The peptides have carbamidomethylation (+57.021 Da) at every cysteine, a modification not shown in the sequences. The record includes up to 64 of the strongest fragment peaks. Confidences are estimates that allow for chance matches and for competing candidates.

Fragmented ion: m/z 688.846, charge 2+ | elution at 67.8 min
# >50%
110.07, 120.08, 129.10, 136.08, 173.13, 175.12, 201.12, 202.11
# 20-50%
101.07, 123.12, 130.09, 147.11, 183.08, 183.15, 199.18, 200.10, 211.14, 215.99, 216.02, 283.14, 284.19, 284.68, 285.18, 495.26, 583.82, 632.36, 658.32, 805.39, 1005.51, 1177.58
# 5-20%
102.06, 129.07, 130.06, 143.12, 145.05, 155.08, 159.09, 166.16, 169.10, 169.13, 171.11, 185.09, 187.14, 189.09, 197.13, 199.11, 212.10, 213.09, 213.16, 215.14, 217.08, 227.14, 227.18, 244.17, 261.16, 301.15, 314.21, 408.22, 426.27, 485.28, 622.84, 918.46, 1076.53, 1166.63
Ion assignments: y1 at 147.11, y3 at 261.16, y4 at 408.22, y5 at 495.26, y6 at 658.32, y7 at 805.39, y8 at 918.46, y9 at 1005.51, y10 at 1076.53, y11 at 1177.58, b2 at 200.10, b3 at 301.15, y1-H2O at 129.10, y1-NH3 at 130.09, b2-NH3 at 183.08, b3-H2O at 283.14, imm Q at 101.07, imm F at 120.08, imm Y at 136.08
ID: AQTASLFYSFGGK 0.99
Theoretical neutral mass: 1375.6772 Da
Cleavages seen: 10 of 12
Source protein: Translation factor Guf1, mitochondrial (Guf1, Q8C3X4)
Protein's organism: Mus musculus

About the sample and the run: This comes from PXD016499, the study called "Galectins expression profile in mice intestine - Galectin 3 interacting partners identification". Origin (species): Mus musculus. Experimental condition: strain: C57BL/6; material: jejunum enterocytes. Proteolytic enzyme: trypsin. The experiment used HCD for fragmentation.